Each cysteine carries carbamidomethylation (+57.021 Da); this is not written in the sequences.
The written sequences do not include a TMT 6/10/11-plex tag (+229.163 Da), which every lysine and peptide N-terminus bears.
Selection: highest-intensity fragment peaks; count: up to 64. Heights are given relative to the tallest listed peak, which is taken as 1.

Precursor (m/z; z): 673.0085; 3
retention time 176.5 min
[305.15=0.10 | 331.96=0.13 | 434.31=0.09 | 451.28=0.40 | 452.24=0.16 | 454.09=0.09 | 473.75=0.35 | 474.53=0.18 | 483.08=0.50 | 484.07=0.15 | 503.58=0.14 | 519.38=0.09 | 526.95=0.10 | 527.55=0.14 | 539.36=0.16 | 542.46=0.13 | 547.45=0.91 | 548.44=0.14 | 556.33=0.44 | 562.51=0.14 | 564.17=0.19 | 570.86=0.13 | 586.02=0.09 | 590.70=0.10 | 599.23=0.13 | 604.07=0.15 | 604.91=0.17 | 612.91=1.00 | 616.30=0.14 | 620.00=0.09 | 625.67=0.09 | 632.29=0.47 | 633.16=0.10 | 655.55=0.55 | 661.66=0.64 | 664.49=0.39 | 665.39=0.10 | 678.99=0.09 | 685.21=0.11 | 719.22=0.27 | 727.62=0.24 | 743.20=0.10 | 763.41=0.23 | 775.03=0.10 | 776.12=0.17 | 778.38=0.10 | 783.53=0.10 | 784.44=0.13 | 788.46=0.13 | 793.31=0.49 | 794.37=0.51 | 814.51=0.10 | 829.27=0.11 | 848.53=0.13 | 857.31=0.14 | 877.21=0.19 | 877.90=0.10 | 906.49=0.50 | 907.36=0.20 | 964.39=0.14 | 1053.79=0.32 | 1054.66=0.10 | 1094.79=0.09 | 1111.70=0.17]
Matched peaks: y3 = 451.28, y4 = 564.17, y6 = 793.31, y7 = 906.49, y7²⁺ = 454.09, y8 = 1053.79, y8²⁺ = 527.55, y9²⁺ = 570.86, b3 = 519.38, b4 = 632.29, b5 = 763.41, b7 = 964.39, b7²⁺ = 483.08, b8 = 1111.70, b8²⁺ = 556.33, b9²⁺ = 612.91, b11²⁺ = 727.62, b7-H2O²⁺ = 473.75, b8-H2O²⁺ = 547.45, y3+i = 452.24, b4+i = 633.16, y7+i = 907.36, y8+i = 1054.66
Best hit: AM[+15.9949]AIMNSFINDIFER
Confidence: 70%
Runners-up: AMAIM[+15.9949]NSFINDIFER, probability 25%
Source protein: Histone H2B (PAPYR_3997, A0ABQ8UJD0); Taxon: Paratrimastix pyriformis; Measured neutral mass: 2016.004 Da

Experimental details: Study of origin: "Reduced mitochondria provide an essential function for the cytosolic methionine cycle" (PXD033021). Sample organism: Paratrimastix pyriformis. Sample conditions: material: cells; tmt channels: differential centrifugation subcellular fractions (LOPIT). The proteins were cleaved with trypsin. Tandem mass spectra were obtained on Orbitrap Fusion by means of CID fragmentation. Low-resolution MS/MS; allow 0.5 m/z on fragment masses.